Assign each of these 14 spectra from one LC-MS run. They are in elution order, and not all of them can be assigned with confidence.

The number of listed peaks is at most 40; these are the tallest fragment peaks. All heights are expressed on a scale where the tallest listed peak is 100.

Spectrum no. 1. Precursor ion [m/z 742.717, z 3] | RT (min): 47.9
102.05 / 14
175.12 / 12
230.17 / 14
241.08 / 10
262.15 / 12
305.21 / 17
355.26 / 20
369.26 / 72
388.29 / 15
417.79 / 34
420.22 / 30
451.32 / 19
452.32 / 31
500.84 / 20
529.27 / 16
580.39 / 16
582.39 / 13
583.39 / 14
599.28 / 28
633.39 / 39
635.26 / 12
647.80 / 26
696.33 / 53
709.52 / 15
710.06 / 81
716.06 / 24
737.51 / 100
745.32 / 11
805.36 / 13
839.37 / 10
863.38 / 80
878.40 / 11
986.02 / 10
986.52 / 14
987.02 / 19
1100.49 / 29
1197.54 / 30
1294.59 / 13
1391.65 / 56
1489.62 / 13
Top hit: (+304.21)-K(+304.21)PPPPAS(+79.97)PGSSDSSAR
Probability: 90%
Share of listed intensity explained: 69%
Bonds covered: 5 of 15
Fragment ions: {"y_1+": 175.12, "whole tag": 305.21, "b_1++": 369.26, "b_2++": 417.79, "y_4+": 420.22, "y_13-H3PO4++": 599.28, "b_7-H3PO4++": 633.39, "y_14-H3PO4++": 647.80, "y_15-H3PO4++": 696.33, "a_1+": 709.52, "p-H3PO4+++": 710.06, "b_1+": 737.51, "y_15++": 745.32, "y_9+": 863.38, "y_12-H3PO4+": 1100.49, "y_13-H3PO4+": 1197.54, "y_14-H3PO4+": 1294.59, "y_15-H3PO4+": 1391.65, "y_15+": 1489.62}

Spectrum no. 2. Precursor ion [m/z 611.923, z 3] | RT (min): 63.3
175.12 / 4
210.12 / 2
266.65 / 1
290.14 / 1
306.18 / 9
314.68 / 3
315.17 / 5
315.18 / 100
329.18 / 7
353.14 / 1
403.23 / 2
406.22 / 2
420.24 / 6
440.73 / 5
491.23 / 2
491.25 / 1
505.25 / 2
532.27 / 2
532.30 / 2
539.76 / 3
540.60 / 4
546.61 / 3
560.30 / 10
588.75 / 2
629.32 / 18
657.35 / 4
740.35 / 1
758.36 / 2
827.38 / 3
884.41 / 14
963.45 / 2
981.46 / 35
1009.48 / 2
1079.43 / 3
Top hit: (+304.21)-DAS(+79.97)PPGS(+79.97)EPEIDR
Probability: 95%
Share of listed intensity explained: 44%
Bonds covered: 9 of 12
Fragment ions: {"y_1+": 175.12, "y_2+": 290.14, "y_5++": 315.17, "y_3+": 403.23, "b_1+": 420.24, "y_9-H3PO4++": 491.23, "y_4+": 532.27, "y_10-H3PO4++": 539.76, "b_3-H3PO4+": 560.30, "y_10++": 588.75, "y_5+": 629.32, "b_4-H3PO4+": 657.35, "y_6-H2O+": 740.35, "y_6+": 758.36, "y_7-H3PO4+": 827.38, "y_8-H3PO4+": 884.41, "y_9-H3PO4+": 981.46, "y_9+": 1079.43}

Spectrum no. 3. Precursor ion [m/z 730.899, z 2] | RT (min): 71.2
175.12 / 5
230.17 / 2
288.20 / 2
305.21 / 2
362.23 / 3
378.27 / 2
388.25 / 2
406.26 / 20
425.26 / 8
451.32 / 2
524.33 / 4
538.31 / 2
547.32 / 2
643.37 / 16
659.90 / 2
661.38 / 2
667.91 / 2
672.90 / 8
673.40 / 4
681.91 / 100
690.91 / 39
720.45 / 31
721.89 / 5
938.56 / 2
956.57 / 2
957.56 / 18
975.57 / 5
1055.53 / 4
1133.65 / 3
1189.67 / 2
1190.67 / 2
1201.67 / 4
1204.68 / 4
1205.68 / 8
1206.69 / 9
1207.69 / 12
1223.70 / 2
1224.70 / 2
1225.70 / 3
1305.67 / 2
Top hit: (+304.21)-TPAS(+79.97)PVVHIR
Probability: 98%
Share of listed intensity explained: 64%
Bonds covered: 6 of 9
Fragment ions: {"y_1+": 175.12, "y_2+": 288.20, "whole tag": 305.21, "a_1+": 378.27, "b_1+": 406.26, "y_3+": 425.26, "y_4+": 524.33, "b_8-H3PO4++": 538.31, "b_4-H3PO4+": 643.37, "p-H3PO4++": 681.91, "y_6+": 720.45, "p-H2O++": 721.89, "b_7-H3PO4+": 938.56, "y_9-H3PO4+": 957.56, "y_9+": 1055.53}

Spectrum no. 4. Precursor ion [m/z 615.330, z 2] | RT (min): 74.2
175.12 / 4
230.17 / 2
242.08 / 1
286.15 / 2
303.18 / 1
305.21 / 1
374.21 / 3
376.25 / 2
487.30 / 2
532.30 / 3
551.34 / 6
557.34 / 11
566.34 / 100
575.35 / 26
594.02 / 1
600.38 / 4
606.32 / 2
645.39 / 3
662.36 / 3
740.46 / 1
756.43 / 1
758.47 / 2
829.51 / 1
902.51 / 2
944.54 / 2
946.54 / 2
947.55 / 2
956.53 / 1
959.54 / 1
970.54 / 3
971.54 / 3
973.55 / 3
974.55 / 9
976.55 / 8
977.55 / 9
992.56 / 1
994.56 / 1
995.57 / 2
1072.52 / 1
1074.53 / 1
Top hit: (+304.21)-ASS(+79.97)LLAQR
Probability: 60%
Next best: (+304.21)-AS(+79.97)SLLAQR 35%
Fragment ions (top candidate): {"y_1+": 175.12, "y_2-NH3+": 286.15, "y_2+": 303.18, "whole tag": 305.21, "y_3+": 374.21, "b_1+": 376.25, "y_4+": 487.30, "b_3-H3PO4+": 532.30, "p-H3PO4++": 566.34, "y_5+": 600.38, "p-H2O++": 606.32, "b_4-H3PO4+": 645.39, "y_7-H3PO4+": 756.43, "b_5-H3PO4+": 758.47, "b_6-H3PO4+": 829.51}

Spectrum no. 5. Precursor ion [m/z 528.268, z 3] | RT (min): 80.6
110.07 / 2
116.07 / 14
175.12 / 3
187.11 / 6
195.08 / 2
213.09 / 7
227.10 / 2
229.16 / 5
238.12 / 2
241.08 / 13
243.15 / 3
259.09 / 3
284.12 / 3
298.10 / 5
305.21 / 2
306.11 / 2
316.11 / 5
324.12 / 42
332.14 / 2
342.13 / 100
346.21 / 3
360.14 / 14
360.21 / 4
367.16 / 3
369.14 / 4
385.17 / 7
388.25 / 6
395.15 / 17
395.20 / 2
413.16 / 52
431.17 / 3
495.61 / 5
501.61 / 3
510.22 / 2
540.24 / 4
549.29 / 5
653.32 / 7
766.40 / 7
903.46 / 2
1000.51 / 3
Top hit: (+304.21)-T(+79.97)PPHLLYSDR
Probability: 90%
Share of listed intensity explained: 12%
Bonds covered: 7 of 9
Fragment ions: {"immonium H": 110.07, "y_1+": 175.12, "whole tag": 305.21, "b_4-H3PO4++": 360.21, "p-H3PO4+++": 495.61, "y_4+": 540.24, "y_9++": 549.29, "y_5+": 653.32, "y_6+": 766.40, "y_7+": 903.46, "y_8+": 1000.51}

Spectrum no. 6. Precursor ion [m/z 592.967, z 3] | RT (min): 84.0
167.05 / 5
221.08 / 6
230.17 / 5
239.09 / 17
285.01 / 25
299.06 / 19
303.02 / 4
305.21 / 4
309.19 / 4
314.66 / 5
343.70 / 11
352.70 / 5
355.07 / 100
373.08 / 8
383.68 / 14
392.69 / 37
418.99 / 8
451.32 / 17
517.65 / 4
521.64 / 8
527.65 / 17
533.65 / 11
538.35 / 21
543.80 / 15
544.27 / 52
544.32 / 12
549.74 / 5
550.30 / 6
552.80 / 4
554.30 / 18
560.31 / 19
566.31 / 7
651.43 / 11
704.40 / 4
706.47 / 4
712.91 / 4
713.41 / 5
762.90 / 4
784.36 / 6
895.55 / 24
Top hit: (+304.21)-RS(+79.97)SS(+79.97)PFLSK(+304.21)
Probability: 75%
Next best: (+304.21)-RSS(+79.97)S(+79.97)PFLSK(+304.21) 25%
Fragment ions (top candidate): {"whole tag": 305.21, "b_3-H3PO4++": 309.19, "b_2++": 314.66, "b_4-H3PO4++": 392.69, "y_1+": 451.32, "y_2+": 538.35, "p-H3PO4+++": 560.31, "y_3+": 651.43, "b_4-H3PO4+": 784.36, "y_5+": 895.55}

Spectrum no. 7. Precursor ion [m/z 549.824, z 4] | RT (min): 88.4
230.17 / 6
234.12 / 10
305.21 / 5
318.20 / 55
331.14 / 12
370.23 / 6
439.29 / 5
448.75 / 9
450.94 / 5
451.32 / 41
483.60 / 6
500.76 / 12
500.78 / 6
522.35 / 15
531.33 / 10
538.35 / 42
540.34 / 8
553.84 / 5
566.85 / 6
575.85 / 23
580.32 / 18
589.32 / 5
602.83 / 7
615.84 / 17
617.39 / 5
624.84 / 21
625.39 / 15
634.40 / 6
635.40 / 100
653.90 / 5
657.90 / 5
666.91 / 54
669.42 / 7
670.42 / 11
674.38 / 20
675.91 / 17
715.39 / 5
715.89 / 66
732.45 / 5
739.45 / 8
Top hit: (+304.21)-K(+304.21)AS(+79.97)TTAVTLPSK(+304.21)
Probability: 90%
Share of listed intensity explained: 69%
Bonds covered: 6 of 11
Fragment ions: {"whole tag": 305.21, "y_3++": 318.20, "b_3-H3PO4++": 439.29, "y_1+": 451.32, "y_2+": 538.35, "b_5-H3PO4++": 540.34, "b_6-H3PO4++": 575.85, "b_5-H2O++": 580.32, "b_5++": 589.32, "b_6-H2O++": 615.84, "y_3-H2O+": 617.39, "b_6++": 624.84, "b_7-H3PO4++": 625.39, "y_3+": 635.40, "b_7++": 674.38, "b_8-H3PO4++": 675.91, "b_8-H2O++": 715.89, "b_9-H3PO4++": 732.45}

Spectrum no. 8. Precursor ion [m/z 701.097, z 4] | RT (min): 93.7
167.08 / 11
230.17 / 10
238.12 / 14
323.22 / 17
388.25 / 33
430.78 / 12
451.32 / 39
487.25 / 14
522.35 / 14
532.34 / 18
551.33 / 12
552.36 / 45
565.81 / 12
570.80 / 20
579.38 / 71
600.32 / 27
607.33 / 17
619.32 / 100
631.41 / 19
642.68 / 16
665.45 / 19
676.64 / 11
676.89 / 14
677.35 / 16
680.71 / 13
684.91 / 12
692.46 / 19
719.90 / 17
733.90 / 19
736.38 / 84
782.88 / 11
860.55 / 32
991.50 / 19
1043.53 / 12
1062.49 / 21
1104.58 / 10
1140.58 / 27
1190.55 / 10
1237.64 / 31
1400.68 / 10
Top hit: (+304.21)-SSGAEPSALGGGGGS(+79.97)PGAC(+57.02)PALGAK(+304.21)
Probability: 90%
Share of listed intensity explained: 34%
Bonds covered: 9 of 24
Fragment ions: {"y_6++": 430.78, "y_1+": 451.32, "y_2+": 522.35, "y_3+": 579.38, "b_4+": 607.33, "y_4+": 692.46, "b_5+": 736.38, "y_6+": 860.55, "b_8+": 991.50, "b_9+": 1104.58}

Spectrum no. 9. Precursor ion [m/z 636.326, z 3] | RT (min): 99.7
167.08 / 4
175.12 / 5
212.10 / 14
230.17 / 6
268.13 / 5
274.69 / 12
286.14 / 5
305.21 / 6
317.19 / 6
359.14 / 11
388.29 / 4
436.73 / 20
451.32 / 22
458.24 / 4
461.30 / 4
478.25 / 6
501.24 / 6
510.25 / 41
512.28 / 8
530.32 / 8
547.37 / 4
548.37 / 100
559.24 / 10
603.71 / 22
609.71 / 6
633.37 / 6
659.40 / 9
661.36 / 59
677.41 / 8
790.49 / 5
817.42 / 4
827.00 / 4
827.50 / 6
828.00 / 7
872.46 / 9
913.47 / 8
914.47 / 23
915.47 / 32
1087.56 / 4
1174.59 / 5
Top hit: (+304.21)-GVS(+79.97)MPNM(+15.99)LEPK(+304.21)
Probability: 98%
Share of listed intensity explained: 51%
Bonds covered: 5 of 10
Fragment ions: {"int(PN)": 212.10, "y_2++": 274.69, "whole tag": 305.21, "int(PNM(+15.99))": 359.14, "y_1+": 451.32, "b_2+": 461.30, "b_3-H3PO4+": 530.32, "y_2+": 548.37, "y_3-H2O+": 659.40, "b_4-H3PO4+": 661.36, "y_3+": 677.41, "y_4+": 790.49, "b_6-H3PO4+": 872.46}

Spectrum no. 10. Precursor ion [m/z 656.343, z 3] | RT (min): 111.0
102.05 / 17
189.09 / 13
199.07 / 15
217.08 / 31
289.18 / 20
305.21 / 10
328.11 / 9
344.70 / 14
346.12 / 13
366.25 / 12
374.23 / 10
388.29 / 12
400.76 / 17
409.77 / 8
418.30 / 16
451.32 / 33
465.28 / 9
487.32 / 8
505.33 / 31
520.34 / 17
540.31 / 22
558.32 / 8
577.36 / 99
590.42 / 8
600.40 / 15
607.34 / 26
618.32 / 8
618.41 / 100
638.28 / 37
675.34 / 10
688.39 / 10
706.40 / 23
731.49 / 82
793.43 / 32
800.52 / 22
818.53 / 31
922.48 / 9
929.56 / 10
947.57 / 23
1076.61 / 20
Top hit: (+304.21)-LSIISEESEGS(+79.97)K(+304.21)
Probability: 99%
Share of listed intensity explained: 80%
Bonds covered: 10 of 11
Fragment ions: {"immonium E": 102.05, "int(SE-CO)": 189.09, "int(SE-H2O)": 199.07, "int(SE)": 217.08, "y_3-H3PO4++": 289.18, "whole tag": 305.21, "int(SEE-H2O)": 328.11, "int(SEE)": 346.12, "b_1+": 418.30, "y_1+": 451.32, "b_2-H2O+": 487.32, "b_2+": 505.33, "y_2-H3PO4+": 520.34, "y_3-H3PO4+": 577.36, "a_3+": 590.42, "b_3-H2O+": 600.40, "y_2+": 618.32, "b_3+": 618.41, "y_3+": 675.34, "y_4-H3PO4+": 706.40, "b_4+": 731.49, "y_5-H3PO4+": 793.43, "b_5-H2O+": 800.52, "b_5+": 818.53, "y_6-H3PO4+": 922.48, "b_6-H2O+": 929.56, "b_6+": 947.57, "b_7+": 1076.61}

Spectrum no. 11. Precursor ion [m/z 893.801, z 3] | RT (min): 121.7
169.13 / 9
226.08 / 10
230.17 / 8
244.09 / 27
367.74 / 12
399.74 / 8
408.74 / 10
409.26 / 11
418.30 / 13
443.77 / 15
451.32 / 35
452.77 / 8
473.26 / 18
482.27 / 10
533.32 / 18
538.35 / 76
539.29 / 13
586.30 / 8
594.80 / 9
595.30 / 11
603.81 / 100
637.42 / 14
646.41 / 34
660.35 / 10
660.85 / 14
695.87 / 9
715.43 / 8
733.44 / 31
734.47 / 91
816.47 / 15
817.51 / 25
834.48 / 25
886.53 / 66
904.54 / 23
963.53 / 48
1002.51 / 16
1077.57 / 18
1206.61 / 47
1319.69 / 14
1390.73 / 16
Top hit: (+304.21)-IDLSTENELASTVST(+79.97)PVSK(+304.21)
Probability: 98%
Share of listed intensity explained: 67%
Bonds covered: 15 of 18
Fragment ions: {"int(EN-H2O)": 226.08, "int(EN)": 244.09, "y_4++": 367.74, "y_5-H3PO4++": 409.26, "b_1+": 418.30, "y_1+": 451.32, "y_6-H3PO4++": 452.77, "b_2+": 533.32, "y_2+": 538.35, "y_3+": 637.42, "b_3+": 646.41, "b_4-H2O+": 715.43, "b_4+": 733.44, "y_4+": 734.47, "b_5-H2O+": 816.47, "y_5-H3PO4+": 817.51, "b_5+": 834.48, "y_6-H3PO4+": 904.54, "b_6+": 963.53, "y_6+": 1002.51, "b_7+": 1077.57, "b_8+": 1206.61, "b_9+": 1319.69, "b_10+": 1390.73}

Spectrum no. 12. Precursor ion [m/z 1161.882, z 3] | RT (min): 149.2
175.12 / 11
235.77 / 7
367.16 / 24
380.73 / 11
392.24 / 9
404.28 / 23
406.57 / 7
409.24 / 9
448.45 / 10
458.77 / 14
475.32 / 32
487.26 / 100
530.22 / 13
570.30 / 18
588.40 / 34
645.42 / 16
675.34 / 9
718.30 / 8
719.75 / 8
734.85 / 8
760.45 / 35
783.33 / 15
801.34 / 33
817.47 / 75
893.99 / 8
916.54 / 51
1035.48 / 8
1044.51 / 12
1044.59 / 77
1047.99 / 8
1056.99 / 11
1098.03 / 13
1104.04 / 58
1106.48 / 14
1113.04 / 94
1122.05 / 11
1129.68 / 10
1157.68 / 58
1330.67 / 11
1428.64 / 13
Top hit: (+304.21)-VALGDGVQLPPGDYSTT(+79.97)PGGTLFSTT(+79.97)PGGTR
Probability: 50%
Next best: (+304.21)-VALGDGVQLPPGDYS(+79.97)TTPGGTLFSTT(+79.97)PGGTR 20%; (+304.21)-VALGDGVQLPPGDYST(+79.97)TPGGTLFSTT(+79.97)PGGTR 10%; (+304.21)-VALGDGVQLPPGDY(+79.97)STTPGGTLFSTT(+79.97)PGGTR 5%
Fragment ions (top candidate): {"y_1+": 175.12, "int(PPGD)": 367.16, "b_1+": 404.28, "b_2+": 475.32, "y_5+": 487.26, "int(PPGDY)": 530.22, "y_6-H3PO4+": 570.30, "b_3+": 588.40, "b_4+": 645.42, "b_5+": 760.45, "b_6+": 817.47, "b_7+": 916.54, "b_8+": 1044.59, "a_9+": 1129.68, "b_9+": 1157.68, "y_14-H3PO4+": 1330.67, "y_14+": 1428.64}

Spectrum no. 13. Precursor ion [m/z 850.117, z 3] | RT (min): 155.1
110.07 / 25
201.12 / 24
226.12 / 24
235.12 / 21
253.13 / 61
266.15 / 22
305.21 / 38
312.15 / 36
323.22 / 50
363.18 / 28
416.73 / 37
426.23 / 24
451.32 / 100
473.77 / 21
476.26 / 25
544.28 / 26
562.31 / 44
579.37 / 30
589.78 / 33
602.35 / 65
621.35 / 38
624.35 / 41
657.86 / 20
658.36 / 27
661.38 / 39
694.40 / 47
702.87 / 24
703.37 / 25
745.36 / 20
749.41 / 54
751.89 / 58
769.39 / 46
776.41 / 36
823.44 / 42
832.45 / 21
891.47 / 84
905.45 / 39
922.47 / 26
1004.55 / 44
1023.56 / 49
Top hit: (+304.21)-AELGTDLLS(+79.97)QLSLEDQK(+304.21)
Probability: 90%
Share of listed intensity explained: 29%
Bonds covered: 7 of 16
Fragment ions: {"whole tag": 305.21, "y_1+": 451.32, "y_2+": 579.37, "y_3+": 694.40, "y_4+": 823.44, "b_6+": 891.47, "b_7+": 1004.55, "y_6+": 1023.56}

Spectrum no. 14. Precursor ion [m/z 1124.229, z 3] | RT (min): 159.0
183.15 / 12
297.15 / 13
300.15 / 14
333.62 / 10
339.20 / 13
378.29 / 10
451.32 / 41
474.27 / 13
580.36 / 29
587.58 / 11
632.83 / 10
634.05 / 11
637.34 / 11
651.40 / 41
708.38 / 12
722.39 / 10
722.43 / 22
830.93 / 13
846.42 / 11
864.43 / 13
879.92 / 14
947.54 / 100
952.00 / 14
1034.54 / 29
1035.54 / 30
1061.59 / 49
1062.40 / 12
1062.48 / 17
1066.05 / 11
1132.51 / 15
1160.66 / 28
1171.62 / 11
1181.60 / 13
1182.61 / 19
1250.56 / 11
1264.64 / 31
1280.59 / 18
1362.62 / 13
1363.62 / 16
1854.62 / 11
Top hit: (+304.21)-SSGTAS(+79.97)SVAFT(+79.97)PLQGLEIVNPQAAEK(+304.21)
Probability: 50%
Next best: (+304.21)-SSGTASS(+79.97)VAFT(+79.97)PLQGLEIVNPQAAEK(+304.21) 45%
Fragment ions (top candidate): {"int(PQA)": 297.15, "int(GLE)": 300.15, "int(PLQ)": 339.20, "y_1+": 451.32, "y_6++": 474.27, "y_2+": 580.36, "b_4+": 637.34, "y_3+": 651.40, "b_5+": 708.38, "y_4+": 722.43, "b_7-H3PO4+": 864.43, "y_6+": 947.54, "b_9-H3PO4+": 1034.54, "b_9-H3PO4+ M+1": 1035.54, "y_7+": 1061.59, "b_9+": 1132.51, "y_8+": 1160.66, "b_10-H3PO4+": 1181.60, "b_10-H3PO4+ M+1": 1182.61, "b_11-H3PO4+": 1362.62, "b_11-H3PO4+ M+1": 1363.62}

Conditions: Phosphoproteomics runs (pSer/pThr/pTyr) of TMT-labelled multiplexed samples, acquired in several TMT batches, each fractionated before LC-MS. TMT-labelled peptides enriched for phosphopeptides (pS/pT/pY), fractionated, analysed by LC-MS with a 180 min gradient. Conditions of this sample: fraction: 1. Digestion protease: trypsin. Fragmentation by HCD.